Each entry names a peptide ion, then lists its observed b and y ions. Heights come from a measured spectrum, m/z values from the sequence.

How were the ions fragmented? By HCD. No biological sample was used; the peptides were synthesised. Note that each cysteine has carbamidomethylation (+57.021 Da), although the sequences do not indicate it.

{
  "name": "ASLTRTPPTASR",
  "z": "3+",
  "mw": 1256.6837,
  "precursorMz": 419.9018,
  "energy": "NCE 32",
  "mass_to_charge": [159.0764, 175.1190, 262.1510, 265.1583, 266.1479, 314.6743, 315.6821, 333.1881, 364.2085, 434.2358, 443.2487, 463.2587, 493.7725, 529.3093, 531.2885, 550.3146, 593.8306, 628.3413, 630.3569, 729.3890, 925.5101],
  "intensity": [0.20, 0.16, 0.05, 0.01, 0.05, 0.16, 0.03, 0.14, 0.02, 0.26, 0.06, 0.04, 0.60, 0.11, 0.60, 1.00, 0.82, 0.26, 0.16, 0.11, 0.03],
  "ann": ["b2", "y1", "y2", "b5^2+", "y5^2+", "y6^2+", "b6^2+", "y3", "b7^2+", "y4", "y8^2+", "b9^2+", "y9^2+", "b5", "y5", "y10^2+", "y11^2+", "y6", "b6", "y7", "b9"]
}

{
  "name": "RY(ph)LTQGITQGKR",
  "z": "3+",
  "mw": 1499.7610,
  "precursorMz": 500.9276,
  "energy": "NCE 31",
  "mass_to_charge": [175.1190, 244.6506, 295.1745, 303.2139, 307.6385, 351.7165, 360.2354, 371.6678, 380.2272, 400.1381, 400.1786, 444.2565, 456.7206, 488.2939, 507.2444, 513.2221, 589.3416, 614.2698, 702.4257, 742.3284, 759.4471, 799.3499, 887.5057, 912.4339],
  "intensity": [0.11, 0.02, 0.18, 0.02, 0.05, 0.04, 0.20, 0.03, 0.07, 0.03, 0.14, 0.01, 0.01, 0.27, 0.06, 0.20, 1.00, 0.20, 0.10, 0.12, 0.37, 0.66, 0.03, 0.09],
  "ann": ["y1", "y4^2+", "y5^2+", "y2", "b4^2+", "y6^2+", "y3", "b5^2+", "y7^2+", "b2", "b6^2+", "y8^2+", "b7^2+", "y4", "b8^2+", "b3", "y5", "b4", "y6", "b5", "y7", "b6", "y8", "b7"]
}

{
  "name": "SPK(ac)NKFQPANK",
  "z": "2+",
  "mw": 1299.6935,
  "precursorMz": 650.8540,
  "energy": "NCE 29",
  "mass_to_charge": [147.1128, 185.0921, 261.1557, 332.1928, 355.1976, 429.2456, 469.2405, 520.7798, 557.3042, 558.8116, 577.8013, 597.3355, 607.3380, 704.3726, 744.4039, 832.4676, 872.4625, 946.5105, 1040.5524, 1116.6160, 1154.5953],
  "intensity": [0.15, 0.07, 0.37, 0.09, 0.31, 1.00, 0.16, 0.10, 0.09, 0.27, 0.09, 0.11, 0.62, 0.23, 0.19, 0.13, 0.60, 0.36, 0.20, 0.15, 0.10],
  "ann": ["y1", "b2", "y2", "y3", "b3", "y4", "b4", "b9^2+", "y5", "y9^2+", "b10^2+", "b5", "y10^2+", "y6", "b6", "y7", "b7", "y8", "b9", "y9", "b10"]
}

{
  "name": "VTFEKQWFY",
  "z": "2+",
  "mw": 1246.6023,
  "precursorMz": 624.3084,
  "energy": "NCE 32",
  "mass_to_charge": [182.0812, 201.1234, 303.1683, 329.1496, 348.1918, 460.2372, 477.2344, 524.2504, 533.7715, 605.3293, 643.2875, 733.3879, 771.3824, 900.4250, 919.4672, 1047.4934, 1066.5356, 1148.5411],
  "intensity": [1.00, 0.82, 0.03, 0.62, 0.03, 0.05, 0.16, 0.03, 0.02, 0.12, 0.08, 0.52, 0.38, 0.28, 0.60, 0.43, 0.13, 0.17],
  "ann": ["y1", "b2", "b5^2+", "y2", "b3", "b7^2+", "b4", "y7^2+", "b8^2+", "b5", "y4", "b6", "y5", "y6", "b7", "y7", "b8", "y8"]
}

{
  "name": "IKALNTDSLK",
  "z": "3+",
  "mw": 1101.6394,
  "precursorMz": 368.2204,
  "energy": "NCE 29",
  "mass_to_charge": [147.1128, 174.1181, 242.1863, 260.1969, 282.1554, 313.2234, 347.2289, 426.3075, 462.2558, 495.2849, 540.3504, 563.3035, 677.3464, 790.4305, 843.4570, 861.4677],
  "intensity": [1.00, 0.02, 0.22, 0.34, 0.05, 0.24, 0.89, 0.09, 0.67, 0.25, 0.06, 0.54, 0.19, 0.18, 0.16, 0.22],
  "ann": ["y1", "y3^2+", "b2", "y2", "y5^2+", "b3", "y3", "b4", "y4", "y9^2+", "b5", "y5", "y6", "y7", "b8", "y8"]
}

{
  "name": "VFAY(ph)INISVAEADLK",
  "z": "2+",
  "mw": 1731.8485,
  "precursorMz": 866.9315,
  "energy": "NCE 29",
  "mass_to_charge": [147.1128, 247.1441, 260.1969, 318.1812, 375.2238, 561.2109, 646.3406, 674.2949, 788.3379, 832.4411, 901.4219, 945.5251, 1059.5681, 1172.6521, 1415.6818, 1486.7189],
  "intensity": [0.09, 0.44, 0.13, 0.20, 0.10, 0.61, 0.43, 0.10, 0.11, 1.00, 0.19, 0.33, 0.97, 0.63, 0.38, 0.42],
  "ann": ["y1", "b2", "y2", "b3", "y3", "b4", "y6", "b5", "b6", "y8", "b7", "y9", "y10", "y11", "y12", "y13"]
}

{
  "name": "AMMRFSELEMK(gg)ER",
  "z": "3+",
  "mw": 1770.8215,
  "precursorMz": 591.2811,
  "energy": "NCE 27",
  "mass_to_charge": [175.1190, 203.0849, 304.1616, 339.1736, 362.6671, 403.6949, 427.1884, 460.2369, 483.7304, 490.2265, 546.2994, 548.2517, 568.2742, 637.2949, 677.3399, 719.8590, 724.3269, 734.8409, 785.3793, 806.3825, 850.8995, 853.3695, 919.4666, 966.4536, 1048.5092, 1095.4962, 1226.5366],
  "intensity": [0.11, 0.09, 0.21, 0.25, 0.02, 0.05, 0.11, 0.12, 0.09, 0.04, 0.52, 0.08, 0.02, 0.04, 1.00, 0.06, 0.10, 0.03, 0.62, 0.83, 0.20, 0.99, 0.17, 0.44, 0.03, 0.33, 0.04],
  "ann": ["y1", "b2", "y2", "y4^2+", "b6^2+", "y5^2+", "b7^2+", "y6^2+", "b8^2+", "b4", "y3", "b9^2+", "y8^2+", "b5", "y4", "y10^2+", "b6", "b11^2+", "y11^2+", "y5", "y12^2+", "b7", "y6", "b8", "y7", "b9", "b10"]
}